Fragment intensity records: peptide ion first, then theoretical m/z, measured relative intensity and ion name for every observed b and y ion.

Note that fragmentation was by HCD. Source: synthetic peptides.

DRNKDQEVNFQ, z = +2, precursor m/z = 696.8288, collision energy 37
{147.08, 100} y1;
{272.14, 13} b2;
{294.14, 66} y2;
{315.15, 8} b5^2;
{379.18, 7} b6^2;
{386.18, 14} b3;
{408.19, 4} y3;
{443.70, 23} b7^2;
{493.24, 19} b8^2;
{507.26, 2} y4;
{514.27, 26} b4;
{550.26, 19} b9^2;
{623.79, 7} b10^2;
{629.30, 78} b5;
{757.36, 21} b6;
{886.40, 74} b7;
{985.47, 26} b8;
{1099.51, 45} b9;
{1246.58, 3} b10

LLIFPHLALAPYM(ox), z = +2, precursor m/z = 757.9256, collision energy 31
{166.05, 36} y1;
{227.18, 23} b2;
{329.12, 25} y2;
{340.26, 7} b3;
{426.17, 100} y3;
{487.33, 1} b4;
{497.21, 14} y4;
{721.44, 3} b6;
{834.52, 6} b7;
{905.56, 10} b8;
{931.47, 1} y8;
{1018.64, 11} b9;
{1028.52, 4} y9;
{1089.68, 26} b10;
{1175.59, 3} y10;
{1288.68, 2} y11;
{1349.80, 3} b12

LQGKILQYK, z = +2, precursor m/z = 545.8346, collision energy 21
{147.11, 12} y1;
{242.15, 56} b2;
{299.17, 2} b3;
{310.18, 11} y2;
{425.26, 12} y7^2;
{427.27, 3} b4;
{438.23, 5} y3;
{489.29, 35} y8^2;
{540.35, 4} b5;
{551.32, 12} y4;
{653.43, 4} b6;
{664.40, 19} y5;
{781.49, 11} b7;
{792.50, 3} y6;
{849.52, 100} y7;
{944.56, 13} b8

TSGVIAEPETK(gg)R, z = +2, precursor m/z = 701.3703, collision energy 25
{175.12, 2} y1;
{189.09, 3} b2;
{246.11, 13} b3;
{345.18, 38} b4;
{458.26, 18} b5;
{472.74, 1} y7^2;
{518.30, 3} y3;
{529.30, 18} b6;
{578.82, 2} y9^2;
{607.33, 8} y10^2;
{647.35, 1} y4;
{650.85, 2} y11^2;
{658.34, 15} b7;
{744.40, 100} y5;
{873.44, 41} y6;
{944.48, 80} y7;
{1057.56, 55} y8;
{1156.63, 1} y9;
{1213.65, 3} y10

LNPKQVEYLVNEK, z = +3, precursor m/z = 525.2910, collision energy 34
{147.11, 21} y1;
{228.13, 87} b2;
{276.16, 23} y2;
{325.19, 2} b3;
{390.20, 90} y3;
{453.28, 26} b4;
{489.27, 100} y4;
{581.34, 15} b5;
{602.35, 59} y5;
{625.34, 31} y10^2;
{673.87, 73} y11^2;
{680.41, 7} b6;
{730.89, 8} y12^2;
{765.41, 70} y6;
{809.45, 10} b7;
{894.46, 32} y7;
{972.51, 4} b8;
{993.53, 30} y8;
{1121.58, 38} y9;
{1249.68, 6} y10

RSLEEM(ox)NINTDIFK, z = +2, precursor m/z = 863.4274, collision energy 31
{147.11, 40} y1;
{294.18, 100} y2;
{357.22, 5} b3;
{407.27, 38} y3;
{438.70, 2} b7^2;
{486.27, 15} b4;
{495.24, 8} b8^2;
{522.29, 11} y4;
{552.26, 8} b9^2;
{602.78, 12} b10^2;
{615.31, 17} b5;
{623.34, 11} y5;
{660.30, 23} b11^2;
{716.84, 6} b12^2;
{737.38, 13} y6;
{762.35, 8} b6;
{876.39, 17} b7;
{964.51, 2} y8;
{989.47, 34} b8;
{1103.52, 12} b9;
{1204.56, 6} b10;
{1240.59, 5} y10;
{1319.59, 77} b11;
{1432.67, 38} b12;
{1579.74, 17} b13

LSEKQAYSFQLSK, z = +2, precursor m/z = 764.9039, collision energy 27
{147.11, 14} y1;
{201.12, 9} b2;
{234.14, 48} y2;
{330.17, 8} b3;
{347.23, 27} y3;
{458.26, 25} b4;
{475.29, 20} y4;
{536.28, 6} y9^2;
{586.32, 45} b5;
{591.79, 17} b10^2;
{600.32, 54} y10^2;
{622.36, 16} y5;
{648.34, 6} b11^2;
{657.36, 30} b6;
{664.85, 46} y11^2;
{708.36, 50} y12^2;
{709.39, 45} y6;
{820.42, 22} b7;
{872.45, 62} y7;
{907.45, 8} b8;
{943.49, 100} y8;
{1054.52, 33} b9;
{1071.55, 100} y9;
{1182.58, 20} b10;
{1199.64, 17} y10;
{1295.66, 15} b11;
{1328.68, 6} y11;
{1382.70, 5} b12

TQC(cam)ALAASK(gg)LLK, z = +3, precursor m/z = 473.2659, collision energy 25
{147.11, 46} y1;
{230.11, 42} b2;
{260.20, 29} y2;
{351.73, 20} y5^2;
{373.28, 23} y3;
{387.25, 32} y6^2;
{390.14, 15} b3;
{422.77, 15} y7^2;
{461.18, 59} b4;
{479.31, 6} y8^2;
{574.27, 52} b5;
{594.84, 53} y10^2;
{615.42, 27} y4;
{645.30, 44} b6;
{658.87, 8} y11^2;
{702.45, 100} y5;
{716.34, 12} b7;
{844.53, 70} y7;
{957.61, 15} y8;
{1028.65, 4} y9

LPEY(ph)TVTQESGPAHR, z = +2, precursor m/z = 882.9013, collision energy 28
{175.12, 17} y1;
{211.14, 4} b2;
{312.18, 10} y2;
{340.19, 8} b3;
{480.27, 13} y4;
{537.29, 16} y5;
{583.22, 16} b4;
{624.32, 24} y6;
{684.26, 10} b5;
{713.31, 4} y12^2;
{753.36, 24} y7;
{783.33, 22} b6;
{826.36, 100} y14^2;
{881.42, 26} y8;
{982.47, 44} y9;
{1012.44, 3} b8;
{1081.54, 15} y10;
{1182.59, 23} y11;
{1425.62, 8} y12;
{1554.66, 3} y13

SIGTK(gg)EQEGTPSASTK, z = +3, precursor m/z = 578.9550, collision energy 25
{147.11, 1} y1;
{201.12, 23} b2;
{248.16, 2} y2;
{258.14, 3} b3;
{295.66, 16} y6^2;
{335.19, 3} y3;
{346.18, 1} y7^2;
{359.19, 2} b4;
{365.69, 1} b6^2;
{406.23, 2} y4;
{429.72, 1} b7^2;
{493.26, 3} y5;
{494.24, 5} b8^2;
{503.25, 1} y10^2;
{522.75, 2} b9^2;
{573.28, 16} b10^2;
{590.31, 53} y6;
{601.33, 2} b5;
{688.84, 10} y12^2;
{691.36, 6} y7;
{730.37, 8} b6;
{739.36, 6} y13^2;
{748.38, 21} y8;
{767.87, 100} y14^2;
{858.43, 2} b7;
{877.43, 10} y9;
{987.47, 2} b8;
{1005.48, 3} y10;
{1044.50, 1} b9;
{1134.53, 4} y11;
{1145.54, 3} b10

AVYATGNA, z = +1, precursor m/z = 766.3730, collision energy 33
{171.11, 20} b2;
{204.10, 19} y2;
{334.18, 100} b3;
{362.17, 42} y4;
{405.21, 28} b4;
{433.20, 9} y5;
{506.26, 13} b5;
{596.27, 10} y6

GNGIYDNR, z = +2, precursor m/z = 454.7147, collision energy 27
{172.07, 14} b2;
{175.12, 2} y1;
{229.09, 19} b3;
{284.13, 4} y4^2;
{289.16, 34} y2;
{342.18, 2} b4;
{404.19, 15} y3;
{567.25, 100} y4;
{680.34, 9} y5;
{737.36, 23} y6

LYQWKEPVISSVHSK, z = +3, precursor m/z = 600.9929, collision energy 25
{147.11, 14} y1;
{277.15, 33} b2;
{322.67, 10} y6^2;
{371.20, 10} y3;
{379.21, 29} y7^2;
{405.21, 24} b3;
{424.72, 5} b6^2;
{473.25, 33} b7^2;
{477.27, 19} y9^2;
{522.78, 19} b8^2;
{557.30, 24} y5;
{579.32, 14} b9^2;
{591.29, 5} b4;
{605.84, 14} y11^2;
{644.34, 100} y6;
{698.88, 38} y12^2;
{757.42, 71} y7;
{762.91, 62} y13^2;
{844.44, 24} y14^2;
{848.43, 19} b6;
{856.49, 5} y8;
{953.54, 14} y9;
{1044.55, 38} b8;
{1082.58, 5} y10

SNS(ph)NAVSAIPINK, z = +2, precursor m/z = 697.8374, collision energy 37
{147.11, 5} y1;
{202.08, 4} b2;
{261.16, 43} y2;
{369.08, 2} b3;
{374.24, 6} y3;
{471.29, 100} y4;
{554.16, 4} b5;
{584.38, 7} y5;
{655.41, 4} y6;
{742.45, 19} y7;
{841.51, 8} y8;
{912.55, 4} y9;
{1026.59, 1} y10